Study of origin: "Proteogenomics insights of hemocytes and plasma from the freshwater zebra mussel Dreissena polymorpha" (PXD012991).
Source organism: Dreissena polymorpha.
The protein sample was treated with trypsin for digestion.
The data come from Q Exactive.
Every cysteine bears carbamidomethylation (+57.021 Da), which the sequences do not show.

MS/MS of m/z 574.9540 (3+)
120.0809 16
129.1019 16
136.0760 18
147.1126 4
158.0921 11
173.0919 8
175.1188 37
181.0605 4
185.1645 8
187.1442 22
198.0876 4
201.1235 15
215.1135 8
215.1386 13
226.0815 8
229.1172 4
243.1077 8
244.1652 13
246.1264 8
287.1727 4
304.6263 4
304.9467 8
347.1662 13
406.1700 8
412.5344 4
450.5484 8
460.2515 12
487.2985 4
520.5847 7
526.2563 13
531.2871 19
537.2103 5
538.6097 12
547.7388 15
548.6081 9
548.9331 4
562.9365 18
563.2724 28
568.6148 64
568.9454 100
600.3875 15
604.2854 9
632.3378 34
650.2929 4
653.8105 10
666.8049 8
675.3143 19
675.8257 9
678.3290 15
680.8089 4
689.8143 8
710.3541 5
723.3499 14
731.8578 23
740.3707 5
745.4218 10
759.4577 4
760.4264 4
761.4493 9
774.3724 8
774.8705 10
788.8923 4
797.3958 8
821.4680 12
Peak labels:
mz,ion
175.12,y1
347.17,y3
460.25,y4
531.29,y5
632.34,y6
745.42,y7
406.17,b3
537.21,b4
650.29,b5
158.09,y1-NH3
568.95,precursor-H2O^3
136.08,imm(Y)
Top candidate: YNQMIQEAITALGDR
Certainty: 0.99
Alternative assignments: none
Modified residues: none
Chemical formula: C73H119N21O25S
Error: -0.3 ppm
Cleavages seen: 9 of 14
From protein: H15 domain-containing protein (DPMN_015106, A0A9D4S571)
Position in protein: 72-86
Precursor neutral mass: 1721.840 Da